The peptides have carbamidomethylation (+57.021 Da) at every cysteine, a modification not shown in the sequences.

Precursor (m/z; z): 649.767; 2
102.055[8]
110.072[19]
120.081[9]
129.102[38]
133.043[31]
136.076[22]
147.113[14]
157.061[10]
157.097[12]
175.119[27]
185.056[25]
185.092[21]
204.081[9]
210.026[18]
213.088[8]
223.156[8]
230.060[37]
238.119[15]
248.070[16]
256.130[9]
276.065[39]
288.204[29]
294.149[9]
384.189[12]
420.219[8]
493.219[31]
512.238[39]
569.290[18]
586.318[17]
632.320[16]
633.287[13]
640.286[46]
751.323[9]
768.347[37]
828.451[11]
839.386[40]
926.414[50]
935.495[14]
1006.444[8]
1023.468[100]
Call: CDPSAQFGTCR
Chance of being right: 0.99
PTMs: only the fixed ones | Molecular formula: C51H79N17O19S2 | Calculated monoisotopic mass: 1297.5180 Da | From protein: Uncharacterized protein (DPMN_176533, A0A9D4EAB5) | Neutral mass: 1297.519 Da
Peak labels: {"120.081": "immonium F", "133.043": "a1", "157.097": "internal-PS-CO", "175.119": "y1", "185.092": "internal-PS", "213.088": "internal-DP", "238.119": "internal-PSA-H2O", "248.070": "a2", "256.130": "internal-PSA", "276.065": "b2", "384.189": "internal-PSAQ", "493.219": "y4", "512.238": "y9 2+", "640.286": "y5", "751.323": "y6-NH3", "768.347": "y6", "839.386": "y7", "926.414": "y8", "1006.444": "y9-NH3", "1023.468": "y9"}

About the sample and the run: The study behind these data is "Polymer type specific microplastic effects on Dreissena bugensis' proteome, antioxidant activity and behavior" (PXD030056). The origin of the sample is Dreissena rostriformis bugensis. The sample: material: digestive gland. Digestion of the proteins employed trypsin. Data acquired on Q Exactive HF-X.